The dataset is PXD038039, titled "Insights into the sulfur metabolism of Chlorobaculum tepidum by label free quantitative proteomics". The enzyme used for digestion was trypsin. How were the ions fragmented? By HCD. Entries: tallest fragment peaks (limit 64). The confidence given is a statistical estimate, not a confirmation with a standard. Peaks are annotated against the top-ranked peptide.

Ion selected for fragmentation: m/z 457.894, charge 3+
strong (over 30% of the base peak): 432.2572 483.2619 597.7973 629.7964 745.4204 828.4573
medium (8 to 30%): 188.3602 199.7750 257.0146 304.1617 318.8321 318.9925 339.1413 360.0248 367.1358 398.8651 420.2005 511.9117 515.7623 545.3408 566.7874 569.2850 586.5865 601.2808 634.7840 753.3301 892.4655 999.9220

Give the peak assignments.
304.1617 y2 +ER; 432.2572 y3 +K; 545.3408 y4 +I; 745.4204 y6 +AE; 601.2808 y10²⁺; 629.7964 y11²⁺ +G; 420.2005 y11³⁺; 828.4573 y7-CH4SO; 569.2850 y10-CH4SO²⁺; 597.7973 y11-CH4SO²⁺; 367.1358 GGDH internal

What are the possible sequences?
LGGDHM[+15.9949]AEIKER
Posterior probability: 99%